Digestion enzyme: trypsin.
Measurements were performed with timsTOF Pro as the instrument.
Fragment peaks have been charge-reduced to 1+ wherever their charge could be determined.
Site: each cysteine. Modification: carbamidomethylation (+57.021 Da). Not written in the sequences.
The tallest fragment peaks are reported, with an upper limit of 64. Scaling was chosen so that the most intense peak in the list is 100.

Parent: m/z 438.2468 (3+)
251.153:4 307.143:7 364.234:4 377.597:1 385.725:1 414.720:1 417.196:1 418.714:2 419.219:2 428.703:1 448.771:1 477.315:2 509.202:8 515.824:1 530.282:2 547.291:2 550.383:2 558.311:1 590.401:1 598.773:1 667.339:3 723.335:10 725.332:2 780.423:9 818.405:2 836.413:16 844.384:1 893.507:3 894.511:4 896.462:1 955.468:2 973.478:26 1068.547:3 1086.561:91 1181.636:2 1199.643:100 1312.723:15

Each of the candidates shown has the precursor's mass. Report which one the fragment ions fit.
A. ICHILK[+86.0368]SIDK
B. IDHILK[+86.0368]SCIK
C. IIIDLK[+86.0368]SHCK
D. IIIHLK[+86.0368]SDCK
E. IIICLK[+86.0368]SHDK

Select D (IIIHLK[+86.0368]SDCK). b and y ions that find a matching peak: 1 for A, 2 for B, 4 for C, 10 for D and 3 for E.

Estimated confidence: 90%
Peak assignments:
307.14: y2
364.23: internal-IIH
417.20: internal-K[+86.0368]SD
418.71: y6++
477.32: b4
509.20: y4
530.28: internal-LK[+86.0368]SD
590.40: b5
723.34: y5
818.41: y6-H2O
836.41: y6
955.47: y7-H2O
973.48: y7
1068.55: y8-H2O
1086.56: y8
1181.64: y9-H2O
1199.64: y9
1312.72: precursor